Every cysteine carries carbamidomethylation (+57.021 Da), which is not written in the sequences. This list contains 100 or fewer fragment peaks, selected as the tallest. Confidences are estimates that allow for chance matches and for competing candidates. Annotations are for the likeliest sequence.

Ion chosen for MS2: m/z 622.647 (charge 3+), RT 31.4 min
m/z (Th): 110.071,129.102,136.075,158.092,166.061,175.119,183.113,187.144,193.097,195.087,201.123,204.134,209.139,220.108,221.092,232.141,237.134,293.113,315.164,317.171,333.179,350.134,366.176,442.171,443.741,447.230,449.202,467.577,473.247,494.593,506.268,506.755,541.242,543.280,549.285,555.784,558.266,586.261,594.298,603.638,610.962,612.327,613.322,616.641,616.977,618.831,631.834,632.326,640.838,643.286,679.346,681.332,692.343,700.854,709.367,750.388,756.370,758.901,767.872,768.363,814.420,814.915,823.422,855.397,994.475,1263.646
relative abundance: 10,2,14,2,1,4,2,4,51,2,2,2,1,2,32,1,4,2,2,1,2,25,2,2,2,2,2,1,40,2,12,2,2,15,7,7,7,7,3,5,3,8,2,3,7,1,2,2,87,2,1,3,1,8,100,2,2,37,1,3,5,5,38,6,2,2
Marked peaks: 855.397 = y8, 555.784 = y10(2+), 612.327 = y11(2+), 640.838 = y12(2+), 709.367 = y13(2+), 758.901 = y14(2+), 823.422 = y15(2+), 549.285 = y15(3+), 603.638 = y16(3+), 221.092 = b2, 350.134 = b3, 449.202 = b4, 586.261 = b5, 643.286 = b6, 756.370 = b7, 506.268 = b9(2+), 994.475 = y9-17, 1263.646 = y12-17, 631.834 = y12-18(2+), 632.326 = y12-17(2+), 700.854 = y13-17(2+), 750.388 = y14-17(2+), 814.420 = y15-18(2+), 814.915 = y15-17(2+), 618.831 = b11-18(2+), 193.097 = a2, 558.266 = a5, 616.641 = precursor-18(3+), 195.087 = internal HG, 209.139 = internal VH-28, 237.134 = internal VH, 293.113 = internal YE, 366.176 = internal EVH, 110.071 = immonium H, 136.075 = immonium Y
Matches: {"GYEVHGIVRRSSSFNTG": "highly likely"}
Modifications: none; Elemental formula: C80H124N26O26; Theoretical neutral mass: 1864.9180 Da; Bonds covered: 8 of 16; Source protein: GDP-mannose 4,6 dehydratase (GMDS, O60547); Protein positions: 47-63; Taxon: Homo sapiens; Stretches of unproven order: V8-R9, R10-G17

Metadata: The sample material stems from Homo sapiens. Peptide fragmentation: HCD.